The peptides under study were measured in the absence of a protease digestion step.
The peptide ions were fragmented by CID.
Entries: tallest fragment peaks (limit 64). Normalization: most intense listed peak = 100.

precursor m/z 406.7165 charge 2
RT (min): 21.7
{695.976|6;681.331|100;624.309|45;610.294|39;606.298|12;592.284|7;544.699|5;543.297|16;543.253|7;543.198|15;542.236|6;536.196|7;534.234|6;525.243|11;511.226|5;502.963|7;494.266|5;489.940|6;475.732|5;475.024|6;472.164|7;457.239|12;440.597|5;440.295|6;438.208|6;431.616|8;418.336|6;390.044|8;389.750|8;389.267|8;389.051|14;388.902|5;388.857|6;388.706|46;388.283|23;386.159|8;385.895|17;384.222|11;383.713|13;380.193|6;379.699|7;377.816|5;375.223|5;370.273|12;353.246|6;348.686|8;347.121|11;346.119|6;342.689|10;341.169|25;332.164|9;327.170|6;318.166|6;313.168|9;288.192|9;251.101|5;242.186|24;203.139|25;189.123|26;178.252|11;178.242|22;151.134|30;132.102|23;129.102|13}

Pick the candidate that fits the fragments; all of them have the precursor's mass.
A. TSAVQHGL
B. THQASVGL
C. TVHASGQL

B fits best. Tally of matched b and y ions: 5 for A, 9 for B and 3 for C.

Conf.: almost certain
Fragment ions:
| m/z | ion |
|---|---|
| 681.331 | b7 |
| 624.309 | b6 |
| 189.123 | y2 |
| 341.169 | b7²⁺ |
| 132.102 | y1 |
| 606.298 | b6-H2O |
| 525.243 | b5 |
| 332.164 | b7-H2O²⁺ |
| 288.192 | y3 |
| 438.208 | b4 |
| 375.223 | y4 |